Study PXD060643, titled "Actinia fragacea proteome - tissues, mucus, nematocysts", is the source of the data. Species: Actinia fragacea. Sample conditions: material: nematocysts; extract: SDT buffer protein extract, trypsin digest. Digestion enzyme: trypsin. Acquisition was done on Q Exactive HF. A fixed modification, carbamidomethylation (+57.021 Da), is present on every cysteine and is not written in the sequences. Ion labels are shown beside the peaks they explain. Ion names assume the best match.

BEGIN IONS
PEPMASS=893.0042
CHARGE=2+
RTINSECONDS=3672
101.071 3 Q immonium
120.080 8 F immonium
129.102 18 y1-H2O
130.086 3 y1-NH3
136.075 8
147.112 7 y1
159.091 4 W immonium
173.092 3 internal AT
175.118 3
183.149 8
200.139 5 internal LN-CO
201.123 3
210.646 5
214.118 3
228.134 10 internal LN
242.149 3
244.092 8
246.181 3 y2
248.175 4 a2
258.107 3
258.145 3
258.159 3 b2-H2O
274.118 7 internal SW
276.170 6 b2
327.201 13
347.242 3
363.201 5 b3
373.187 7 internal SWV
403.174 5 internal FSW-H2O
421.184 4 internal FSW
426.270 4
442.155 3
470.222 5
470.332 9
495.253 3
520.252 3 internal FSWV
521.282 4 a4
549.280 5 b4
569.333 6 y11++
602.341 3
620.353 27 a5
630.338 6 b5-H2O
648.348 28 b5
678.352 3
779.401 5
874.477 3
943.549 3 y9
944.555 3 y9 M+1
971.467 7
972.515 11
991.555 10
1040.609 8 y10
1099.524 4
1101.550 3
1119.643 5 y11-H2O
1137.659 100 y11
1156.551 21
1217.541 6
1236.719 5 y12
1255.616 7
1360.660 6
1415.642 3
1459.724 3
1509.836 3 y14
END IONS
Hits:
- KFSWVPPGLNQATLVK - 99%
Theoretical neutral mass: 1783.9985 Da
Precursor error: -2.6 ppm
Explained intensity: 63%
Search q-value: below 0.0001
Protein match: Testin-like isoform X1 (LOC116301239, A0A6P8IH80)
Measured neutral mass: 1783.994 Da
Order taken from the database: K1-F2, G8-L14